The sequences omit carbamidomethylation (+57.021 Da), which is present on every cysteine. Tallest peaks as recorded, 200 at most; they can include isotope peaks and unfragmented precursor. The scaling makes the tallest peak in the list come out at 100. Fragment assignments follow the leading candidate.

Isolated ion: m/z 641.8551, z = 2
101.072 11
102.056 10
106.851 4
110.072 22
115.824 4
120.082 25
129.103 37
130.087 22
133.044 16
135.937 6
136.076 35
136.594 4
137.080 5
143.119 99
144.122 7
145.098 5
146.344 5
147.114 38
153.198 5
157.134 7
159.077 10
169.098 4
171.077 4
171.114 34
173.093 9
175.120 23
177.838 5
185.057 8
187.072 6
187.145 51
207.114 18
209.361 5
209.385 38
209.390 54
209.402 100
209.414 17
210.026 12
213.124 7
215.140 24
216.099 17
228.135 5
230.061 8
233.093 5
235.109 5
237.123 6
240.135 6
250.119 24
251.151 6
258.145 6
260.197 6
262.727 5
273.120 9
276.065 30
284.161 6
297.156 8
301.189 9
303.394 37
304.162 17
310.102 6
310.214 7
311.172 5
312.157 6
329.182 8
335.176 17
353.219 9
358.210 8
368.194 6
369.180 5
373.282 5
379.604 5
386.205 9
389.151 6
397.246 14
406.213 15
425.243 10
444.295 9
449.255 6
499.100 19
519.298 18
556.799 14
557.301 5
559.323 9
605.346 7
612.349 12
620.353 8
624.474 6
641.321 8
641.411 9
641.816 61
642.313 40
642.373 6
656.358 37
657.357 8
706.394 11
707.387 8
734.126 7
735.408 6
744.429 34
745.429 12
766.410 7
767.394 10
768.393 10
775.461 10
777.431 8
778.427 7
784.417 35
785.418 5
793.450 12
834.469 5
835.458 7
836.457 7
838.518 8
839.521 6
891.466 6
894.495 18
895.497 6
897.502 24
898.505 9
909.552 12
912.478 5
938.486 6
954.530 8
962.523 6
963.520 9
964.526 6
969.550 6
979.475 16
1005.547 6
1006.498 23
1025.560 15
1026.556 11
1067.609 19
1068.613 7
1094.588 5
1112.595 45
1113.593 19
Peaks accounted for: imm(Q) at 101.072; imm(H) at 110.072; y1-18 at 129.103; y1-17 at 130.087; a2 at 143.119; a2 iso1 at 144.122; y1 at 147.114; b2 at 171.114; SGA internal at 216.099; b3-18 at 240.135; b3 at 258.145; b4-18 at 297.156; ISGA internal at 329.182; y3 at 335.176; a5 at 358.210; b5-18 at 368.194; b5 at 386.205; y4 at 406.213; y8(2+) at 449.255; y5 at 519.298; y11(2+) at 556.799; y11(2+) iso1 at 557.301; y6 at 656.358; y6 iso1 at 657.357; y7-17 at 767.394; y7 at 784.417; y7 iso1 at 785.418; y8 at 897.502; y8 iso1 at 898.505; b11 at 1005.547; y10 at 1025.560; y10 iso1 at 1026.556; y11-18 at 1094.588; y11 at 1112.595; y11 iso1 at 1113.593
Sequence: GISGAIQHLAGMK [99%]
Modifications: none | Chemical formula: C55H95N17O16S | Explained intensity: 33% | Organism: Drosophila melanogaster

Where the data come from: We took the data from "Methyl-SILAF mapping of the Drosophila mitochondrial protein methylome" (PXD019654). The sample was prepared from Drosophila melanogaster. The proteins were cleaved with trypsin. How were the ions fragmented? By HCD.